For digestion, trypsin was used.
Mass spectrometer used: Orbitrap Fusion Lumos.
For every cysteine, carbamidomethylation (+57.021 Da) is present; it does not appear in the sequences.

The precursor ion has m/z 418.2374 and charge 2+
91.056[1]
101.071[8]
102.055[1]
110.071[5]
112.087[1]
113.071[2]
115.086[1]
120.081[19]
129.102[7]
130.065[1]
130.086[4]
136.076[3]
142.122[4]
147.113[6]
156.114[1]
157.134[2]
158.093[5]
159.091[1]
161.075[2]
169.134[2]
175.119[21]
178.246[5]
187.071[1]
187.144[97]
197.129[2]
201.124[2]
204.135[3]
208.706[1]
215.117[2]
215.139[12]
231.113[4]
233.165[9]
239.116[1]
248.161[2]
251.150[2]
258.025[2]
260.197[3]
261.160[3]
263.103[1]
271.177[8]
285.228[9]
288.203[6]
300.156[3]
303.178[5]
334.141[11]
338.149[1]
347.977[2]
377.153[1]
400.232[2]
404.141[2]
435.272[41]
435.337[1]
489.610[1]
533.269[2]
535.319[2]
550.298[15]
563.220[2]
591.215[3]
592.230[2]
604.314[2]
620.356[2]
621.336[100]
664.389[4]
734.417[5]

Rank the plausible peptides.
TLADFIR, 99%

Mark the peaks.
112.087  immonium R-NH3
120.081  immonium F
158.093  y1-NH3
175.119  y1
187.071  int AD
187.144  a2
197.129  b2-H2O
215.139  b2
233.165  int FI-CO
261.160  int FI
263.103  int DF
271.177  y2-NH3
288.203  y2
300.156  int LAD
334.141  int ADF
435.272  y3
533.269  y4-NH3
550.298  y4
604.314  y5-NH3
621.336  y5
734.417  y6

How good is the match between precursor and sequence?
Theoretical m/z 418.2373; mass error +0.4 ppm.